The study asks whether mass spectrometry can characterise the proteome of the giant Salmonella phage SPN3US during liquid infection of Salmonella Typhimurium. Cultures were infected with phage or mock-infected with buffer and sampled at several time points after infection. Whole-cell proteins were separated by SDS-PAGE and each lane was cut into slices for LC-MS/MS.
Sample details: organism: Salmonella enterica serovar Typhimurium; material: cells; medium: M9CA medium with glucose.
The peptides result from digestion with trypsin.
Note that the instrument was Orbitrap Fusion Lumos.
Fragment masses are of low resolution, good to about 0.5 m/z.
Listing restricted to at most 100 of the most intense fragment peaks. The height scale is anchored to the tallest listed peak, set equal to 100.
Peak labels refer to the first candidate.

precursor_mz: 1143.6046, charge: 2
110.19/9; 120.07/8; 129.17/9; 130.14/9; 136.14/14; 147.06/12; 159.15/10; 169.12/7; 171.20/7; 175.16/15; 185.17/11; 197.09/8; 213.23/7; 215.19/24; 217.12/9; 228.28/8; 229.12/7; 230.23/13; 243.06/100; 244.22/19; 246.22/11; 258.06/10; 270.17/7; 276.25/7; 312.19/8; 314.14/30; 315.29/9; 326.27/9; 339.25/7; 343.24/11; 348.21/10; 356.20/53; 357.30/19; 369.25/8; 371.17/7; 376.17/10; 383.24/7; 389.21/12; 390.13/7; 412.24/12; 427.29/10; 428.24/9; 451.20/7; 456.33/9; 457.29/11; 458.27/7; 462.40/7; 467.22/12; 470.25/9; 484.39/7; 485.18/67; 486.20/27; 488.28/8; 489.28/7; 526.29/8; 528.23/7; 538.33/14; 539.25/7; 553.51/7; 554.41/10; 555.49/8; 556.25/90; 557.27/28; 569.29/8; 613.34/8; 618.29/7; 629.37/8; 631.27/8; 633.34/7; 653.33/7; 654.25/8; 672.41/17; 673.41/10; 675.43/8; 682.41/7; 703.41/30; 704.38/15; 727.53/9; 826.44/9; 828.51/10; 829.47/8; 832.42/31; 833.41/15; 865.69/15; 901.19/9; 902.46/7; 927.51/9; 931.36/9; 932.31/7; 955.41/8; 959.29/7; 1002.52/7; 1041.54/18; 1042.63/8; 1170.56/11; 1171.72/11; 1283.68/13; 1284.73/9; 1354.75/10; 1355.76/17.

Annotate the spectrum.
- y1, 147.06
- y2, 246.22
- y6, 672.41
- y7, 828.51
- y8, 927.51
- y9, 1041.54
- y10, 1170.56
- y11, 1283.68
- y12, 1354.75
- y13++, 727.53
- y15++, 865.69
- y16++, 901.19
- b4, 486.20
- b5, 557.27
- b6, 704.38
- b7, 833.41
- y1-H2O, 129.17
- y1-NH3, 130.14
- y2-H2O, 228.28
- y4-H2O, 456.33
- y4-NH3, 457.29
- y11-H2O++, 633.34
- b3-H2O, 339.25
- immonium F, 120.07
- y9 13C, 1042.63
- y11 13C, 1284.73

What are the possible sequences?
1. NELEAFEVALENVRPTVEVK, near certain

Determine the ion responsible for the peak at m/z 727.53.
The identity of the m/z 727.53 peak is y13++: the last 13 residues (VALENVRPTVEVK), charge 2+.

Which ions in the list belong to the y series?
y1, y2, y6, y7, y8, y9, y10, y11, y12, y13, y15 and y16.

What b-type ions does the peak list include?
b4, b5, b6 and b7.